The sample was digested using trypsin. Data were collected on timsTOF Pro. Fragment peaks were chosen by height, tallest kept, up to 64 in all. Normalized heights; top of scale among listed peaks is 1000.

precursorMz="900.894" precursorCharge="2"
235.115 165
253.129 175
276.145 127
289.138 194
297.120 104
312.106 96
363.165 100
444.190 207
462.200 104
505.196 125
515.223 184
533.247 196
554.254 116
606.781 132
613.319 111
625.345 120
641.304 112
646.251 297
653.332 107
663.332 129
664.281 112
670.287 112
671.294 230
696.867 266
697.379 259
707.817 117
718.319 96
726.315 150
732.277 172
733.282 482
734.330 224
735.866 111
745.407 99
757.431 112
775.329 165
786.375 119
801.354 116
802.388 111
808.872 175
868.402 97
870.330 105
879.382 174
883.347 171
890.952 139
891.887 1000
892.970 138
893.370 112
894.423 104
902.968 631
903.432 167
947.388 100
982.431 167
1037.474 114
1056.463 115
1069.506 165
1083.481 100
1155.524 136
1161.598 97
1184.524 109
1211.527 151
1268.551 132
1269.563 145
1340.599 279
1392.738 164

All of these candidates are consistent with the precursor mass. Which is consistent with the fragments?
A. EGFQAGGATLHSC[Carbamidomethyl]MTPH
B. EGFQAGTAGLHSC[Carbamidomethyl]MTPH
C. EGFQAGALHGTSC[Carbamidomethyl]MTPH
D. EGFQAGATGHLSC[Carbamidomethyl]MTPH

Candidate A: EGFQAGGATLHSC[Carbamidomethyl]MTPH. b and y ions with a match: 11 for A, 9 for B, 8 for C and 9 for D.

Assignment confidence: near certain, 99%
Peak identities: 253.129 (y2) | 732.277 (y6) | 982.431 (y8) | 1083.481 (y9) | 1211.527 (y11) | 1268.551 (y12) | 670.287 (y13^2) | 734.330 (y14^2) | 462.200 (b4) | 718.319 (b8) | 1069.506 (b11) | 444.190 (b4-H2O) | 515.223 (b5-H2O) | 801.354 (b9-H2O) | 891.887 (precursor-H2O^2) | 1269.563 (y12 13C)